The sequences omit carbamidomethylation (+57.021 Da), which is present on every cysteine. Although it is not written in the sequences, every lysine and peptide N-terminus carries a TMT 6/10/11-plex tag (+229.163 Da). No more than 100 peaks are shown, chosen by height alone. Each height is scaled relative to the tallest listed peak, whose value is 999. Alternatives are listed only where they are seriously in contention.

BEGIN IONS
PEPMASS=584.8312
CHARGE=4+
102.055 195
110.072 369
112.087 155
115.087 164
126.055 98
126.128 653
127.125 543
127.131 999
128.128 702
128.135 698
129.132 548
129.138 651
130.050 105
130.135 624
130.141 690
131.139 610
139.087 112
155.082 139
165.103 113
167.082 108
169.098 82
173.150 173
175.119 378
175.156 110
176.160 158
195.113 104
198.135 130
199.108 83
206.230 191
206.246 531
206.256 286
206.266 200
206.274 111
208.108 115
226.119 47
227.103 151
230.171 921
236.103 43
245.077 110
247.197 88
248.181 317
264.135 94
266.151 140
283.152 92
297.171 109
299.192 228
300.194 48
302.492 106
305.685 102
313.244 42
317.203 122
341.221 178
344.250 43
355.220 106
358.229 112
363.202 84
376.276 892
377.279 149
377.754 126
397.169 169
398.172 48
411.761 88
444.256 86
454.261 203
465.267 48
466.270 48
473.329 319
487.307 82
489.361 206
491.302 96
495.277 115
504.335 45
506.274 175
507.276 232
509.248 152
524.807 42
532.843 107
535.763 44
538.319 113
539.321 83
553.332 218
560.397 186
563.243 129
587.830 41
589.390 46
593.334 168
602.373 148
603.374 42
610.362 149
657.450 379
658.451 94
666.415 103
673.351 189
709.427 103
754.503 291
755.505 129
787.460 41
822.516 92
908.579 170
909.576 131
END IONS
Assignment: RSHVLPEGRS[+79.9663]PGPPALK [99%]
Modifications: phosphorylation on S10
Molecular formula: C95[13C]8H173N28[15N]2O29P
Source protein: Interferon regulatory factor 2-binding protein 1 (IRF2BP1, Q8IU81)
Protein positions: 57-73
Residues the ladder does not order: R1-H3, P6-E7, G8-S10, P11-G12
Marked peaks: 376.28: y1 | 489.36: y2 | 560.40: y3 | 657.45: y4 | 754.50: y5 | 377.75: y5^2+ | 908.58: y7 | 610.36: b3 | 305.69: b3^2+ | 709.43: b4 | 355.22: b4^2+ | 822.52: b5 | 411.76: b5^2+ | 524.81: b7^2+ | 593.33: b3-17 | 297.17: b3-17^2+ | 266.15: internal PPA | 102.06: immonium E | 110.07: immonium H | 112.09: immonium R-17 | 230.17: cleaved tag | 126.13: reporter ion | 127.13: reporter ion | 127.13: reporter ion | 128.13: reporter ion | 128.14: reporter ion | 129.13: reporter ion | 129.14: reporter ion | 130.14: reporter ion | 130.14: reporter ion | 131.14: reporter ion | 377.28: y1 isotope | 658.45: y4 isotope | 755.51: y5 isotope | 909.58: y7 isotope

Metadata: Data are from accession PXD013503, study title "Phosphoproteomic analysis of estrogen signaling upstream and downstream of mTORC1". Species sampled: Homo sapiens. Conditions of this sample: strain: MCF-7; material: cells; mixed conditions: estrogen; estrogen plus rapamycin. The instrument used was Q Exactive.